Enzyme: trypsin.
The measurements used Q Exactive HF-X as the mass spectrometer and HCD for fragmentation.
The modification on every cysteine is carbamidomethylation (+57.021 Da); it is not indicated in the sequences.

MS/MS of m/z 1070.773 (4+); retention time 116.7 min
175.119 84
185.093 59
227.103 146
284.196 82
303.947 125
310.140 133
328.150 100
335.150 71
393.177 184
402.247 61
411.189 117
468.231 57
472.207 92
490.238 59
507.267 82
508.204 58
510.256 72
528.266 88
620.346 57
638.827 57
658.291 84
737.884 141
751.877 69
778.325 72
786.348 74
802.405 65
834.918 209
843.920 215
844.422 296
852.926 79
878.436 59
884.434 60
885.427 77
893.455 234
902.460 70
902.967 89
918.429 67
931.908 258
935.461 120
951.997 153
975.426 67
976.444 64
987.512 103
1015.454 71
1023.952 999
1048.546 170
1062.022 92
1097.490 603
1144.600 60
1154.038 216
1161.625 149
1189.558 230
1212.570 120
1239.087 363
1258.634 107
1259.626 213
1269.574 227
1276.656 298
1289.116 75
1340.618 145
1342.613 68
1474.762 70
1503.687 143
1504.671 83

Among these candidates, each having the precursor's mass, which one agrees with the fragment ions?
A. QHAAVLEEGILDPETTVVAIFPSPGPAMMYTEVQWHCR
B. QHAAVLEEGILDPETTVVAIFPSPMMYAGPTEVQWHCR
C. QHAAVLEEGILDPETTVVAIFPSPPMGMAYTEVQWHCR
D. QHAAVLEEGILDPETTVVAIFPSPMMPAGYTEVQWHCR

B
How many b and y ions match? 28 for A, 32 for B, 28 for C and 29 for D.

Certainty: firm
Matched peaks: y17++ (1023.952), y18++ (1097.490), y21++ (1239.087), b12 (1276.656), b16-NH3++ (844.422), y15++ (931.908), b17-H2O++ (893.455), y20++ (1189.558), y10 (1269.574), y19++ (1154.038), b16-H2O++ (843.920), b12-NH3 (1259.626), b10 (1048.546), b18++ (951.997), b11 (1161.625), internal-PE (227.103), y11 (1340.618), y12 (1503.687), internal-PET-H2O (310.140), b9 (935.461), y9 (1212.570), b12-H2O (1258.634), b19++ (987.512), internal-PET (328.150), y3 (472.207), b17++ M+1 (902.967), internal-PETTV (528.266), y1 (175.119), y4 (658.291), internal-AVL (284.196), b5 (507.267), b16++ (852.926), y6 (885.427), y5 (786.348), y17-NH3++ (1015.454), y2 (335.150), b17++ (902.460), b14++ (751.877), y16++ (975.426), b9-NH3 (918.429), b15++ (802.405), b11-NH3 (1144.600), b5-NH3 (490.238), internal-PS (185.093), b8 (878.436), b9++ (468.231), b12++ (638.827), b6 (620.346)